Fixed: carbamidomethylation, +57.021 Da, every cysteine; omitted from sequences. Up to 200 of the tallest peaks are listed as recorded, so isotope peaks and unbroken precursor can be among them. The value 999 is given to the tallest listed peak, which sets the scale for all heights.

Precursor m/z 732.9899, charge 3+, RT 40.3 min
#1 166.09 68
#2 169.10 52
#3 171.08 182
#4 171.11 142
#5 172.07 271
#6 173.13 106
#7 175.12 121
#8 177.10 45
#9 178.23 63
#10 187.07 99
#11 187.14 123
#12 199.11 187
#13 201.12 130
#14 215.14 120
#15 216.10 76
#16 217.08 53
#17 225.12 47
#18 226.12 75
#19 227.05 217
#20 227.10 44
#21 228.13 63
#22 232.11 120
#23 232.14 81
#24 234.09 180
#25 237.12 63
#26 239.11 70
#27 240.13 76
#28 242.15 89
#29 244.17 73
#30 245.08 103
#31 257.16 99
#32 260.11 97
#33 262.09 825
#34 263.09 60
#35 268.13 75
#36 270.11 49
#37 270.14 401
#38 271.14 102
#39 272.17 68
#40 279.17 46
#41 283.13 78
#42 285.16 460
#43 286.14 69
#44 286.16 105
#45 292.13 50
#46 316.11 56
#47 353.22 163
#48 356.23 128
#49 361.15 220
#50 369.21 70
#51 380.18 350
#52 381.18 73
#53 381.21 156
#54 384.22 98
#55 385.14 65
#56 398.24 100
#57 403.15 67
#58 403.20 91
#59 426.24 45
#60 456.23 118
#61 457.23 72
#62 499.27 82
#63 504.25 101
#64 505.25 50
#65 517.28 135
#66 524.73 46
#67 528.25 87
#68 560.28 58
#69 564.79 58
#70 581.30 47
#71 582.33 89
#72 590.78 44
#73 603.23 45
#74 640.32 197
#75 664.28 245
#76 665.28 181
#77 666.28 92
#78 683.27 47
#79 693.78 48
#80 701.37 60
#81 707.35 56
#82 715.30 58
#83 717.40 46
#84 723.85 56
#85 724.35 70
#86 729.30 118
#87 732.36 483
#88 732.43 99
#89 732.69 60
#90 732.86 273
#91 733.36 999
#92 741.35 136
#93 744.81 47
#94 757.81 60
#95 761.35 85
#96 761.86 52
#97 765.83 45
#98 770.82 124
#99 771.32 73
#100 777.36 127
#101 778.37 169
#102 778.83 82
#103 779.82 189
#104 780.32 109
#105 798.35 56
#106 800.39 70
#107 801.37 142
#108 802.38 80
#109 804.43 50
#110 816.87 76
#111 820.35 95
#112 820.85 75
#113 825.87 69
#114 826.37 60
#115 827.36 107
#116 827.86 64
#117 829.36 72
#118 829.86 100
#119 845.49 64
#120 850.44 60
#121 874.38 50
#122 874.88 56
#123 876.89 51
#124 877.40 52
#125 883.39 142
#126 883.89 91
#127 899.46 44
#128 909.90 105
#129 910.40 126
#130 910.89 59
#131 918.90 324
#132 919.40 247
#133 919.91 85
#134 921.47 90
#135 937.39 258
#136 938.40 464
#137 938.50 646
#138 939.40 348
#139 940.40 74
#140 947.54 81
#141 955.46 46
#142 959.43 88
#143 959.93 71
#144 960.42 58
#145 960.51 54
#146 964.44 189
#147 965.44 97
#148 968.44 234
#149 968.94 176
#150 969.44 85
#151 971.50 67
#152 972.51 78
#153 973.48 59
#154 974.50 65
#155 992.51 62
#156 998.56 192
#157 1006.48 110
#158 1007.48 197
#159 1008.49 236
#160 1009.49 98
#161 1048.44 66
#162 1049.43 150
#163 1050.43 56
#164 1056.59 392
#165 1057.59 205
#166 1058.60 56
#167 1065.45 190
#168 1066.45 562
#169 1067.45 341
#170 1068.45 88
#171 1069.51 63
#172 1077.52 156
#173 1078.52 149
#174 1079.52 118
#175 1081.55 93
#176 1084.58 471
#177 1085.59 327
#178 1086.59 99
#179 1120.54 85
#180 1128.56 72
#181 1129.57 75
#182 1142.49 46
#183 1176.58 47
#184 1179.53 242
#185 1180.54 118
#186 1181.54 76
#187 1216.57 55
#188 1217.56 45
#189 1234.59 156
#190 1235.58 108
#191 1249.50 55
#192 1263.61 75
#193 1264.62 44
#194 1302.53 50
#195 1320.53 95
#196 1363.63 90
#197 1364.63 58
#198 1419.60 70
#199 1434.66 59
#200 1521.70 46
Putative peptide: TCVADESAENCDKSLHTLF
Est. probability: 99%
Mods: only the fixed ones
Monoisotopic mass: 2195.9463 Da
Precursor mass error: +0.7 ppm
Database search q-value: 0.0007
Protein's organism: Homo sapiens
Residues whose order the peaks leave open: T1-C2, S14-L15, H16-T17
Peak labels: 262.09 is b2, 918.90 is y16^2, 919.40 is y16^2 iso1, 968.44 is y17^2, 361.15 is b3, 234.09 is a2, 968.94 is y17^2 iso1, 1234.59 is y10, 883.39 is y15^2, 517.28 is y4, 910.40 is y16-H2O^2 iso1, 1235.58 is y10 iso1, 909.90 is y16-H2O^2, 883.89 is y15^2 iso1, 1363.63 is y11, 959.43 is y17-H2O^2, 1120.54 is y9, 761.35 is y13^2, 919.91 is y16^2 iso2, 969.44 is y17^2 iso2, 499.27 is y4-H2O, 816.87 is y14-H2O^2, 959.93 is y17-H2O^2 iso1, 825.87 is y14^2, 166.09 is y1, 845.49 is y7, 826.37 is y14^2 iso1, 263.09 is b2 iso1, 1434.66 is y12, 960.42 is y17-H2O^2 iso2, 1364.63 is y11 iso1, 874.88 is y15-H2O^2 iso1, 1216.57 is y10-H2O, 960.51 is y8, 761.86 is y13^2 iso1, 874.38 is y15-H2O^2, 279.17 is y2, 717.40 is y6, 1521.70 is y13, 1217.56 is y10-H2O iso1

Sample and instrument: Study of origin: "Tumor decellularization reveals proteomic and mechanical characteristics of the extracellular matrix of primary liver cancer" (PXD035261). Source species: Homo sapiens. The sample was digested using trypsin. Instrument: Orbitrap Fusion Lumos; fragmentation: HCD.